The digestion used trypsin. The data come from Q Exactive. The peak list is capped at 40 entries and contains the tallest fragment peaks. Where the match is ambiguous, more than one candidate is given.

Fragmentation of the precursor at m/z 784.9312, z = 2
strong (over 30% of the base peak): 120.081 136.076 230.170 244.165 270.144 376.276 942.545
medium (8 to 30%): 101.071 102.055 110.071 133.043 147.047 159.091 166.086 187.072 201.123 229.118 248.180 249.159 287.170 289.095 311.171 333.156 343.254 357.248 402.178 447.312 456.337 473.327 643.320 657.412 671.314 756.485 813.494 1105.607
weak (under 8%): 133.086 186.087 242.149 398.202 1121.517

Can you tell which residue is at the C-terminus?
It is phenylalanine (F).

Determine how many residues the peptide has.
It has 12 residues.

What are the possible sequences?
[TMT6plex]-IISNVGEYLQGF
Posterior probability: 99%
Other contenders: none

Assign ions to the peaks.
- 101.071: imm. Q
- 102.055: imm. E
- 120.081: imm. F
- 136.076: imm. Y
- 166.086: y1
- 230.170: intact tag
- 333.156: y3-H2O
- 343.254: b1
- 456.337: b2
- 657.412: b4
- 756.485: b5
- 813.494: b6
- 942.545: b7
- 1105.607: b8